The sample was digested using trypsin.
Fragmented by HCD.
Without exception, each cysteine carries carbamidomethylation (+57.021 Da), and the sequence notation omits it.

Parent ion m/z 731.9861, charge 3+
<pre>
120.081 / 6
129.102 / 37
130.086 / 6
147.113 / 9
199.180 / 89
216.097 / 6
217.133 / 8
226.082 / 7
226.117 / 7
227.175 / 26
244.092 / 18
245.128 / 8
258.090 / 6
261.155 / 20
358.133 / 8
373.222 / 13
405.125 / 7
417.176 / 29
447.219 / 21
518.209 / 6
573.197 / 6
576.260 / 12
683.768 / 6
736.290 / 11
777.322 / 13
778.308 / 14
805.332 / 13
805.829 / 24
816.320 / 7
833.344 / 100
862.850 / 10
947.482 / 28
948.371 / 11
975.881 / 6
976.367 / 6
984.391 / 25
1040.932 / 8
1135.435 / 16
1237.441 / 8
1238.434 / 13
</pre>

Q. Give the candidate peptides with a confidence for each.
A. LLNEN(+0.98)PFKCEDPCEGENK
Estimated confidence: fairly confident, 90%
Other possibilities: LLN(+0.98)ENPFKCEDPCEGENK (doubtful, 10%)

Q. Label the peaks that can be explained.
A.
y1 +K 147.113
y2 +N 261.155
y4 +GE 447.219
y5 +E 576.260
y6 +C 736.290
y7 +P 833.344
y7²⁺ 417.176
y8 +D 948.371
y10 +CE 1237.441
y13²⁺ +PFK 805.332
y14²⁺ +N(+0.98) 862.850
y16²⁺ +NE 984.391
y17²⁺ +L 1040.932
b2 +LL 227.175
y1-H2O 129.102
y1-NH3 130.086
y7-NH3 816.320
y16-NH3²⁺ 975.881
a2 199.180
int NE-CO 216.097
int PF-CO 217.133
int NE-H2O 226.082
int NE 244.092
int PF 245.128
int PC 258.090
int PFK 373.222
int PCEGE 573.197
int PFKCED 777.322
imm. F 120.081
y13²⁺ M+1 805.829

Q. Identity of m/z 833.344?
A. Ion y7 is the peak at m/z 833.344: the last 7 residues (PCEGENK), charge 1+.

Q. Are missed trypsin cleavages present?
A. 1: after K8.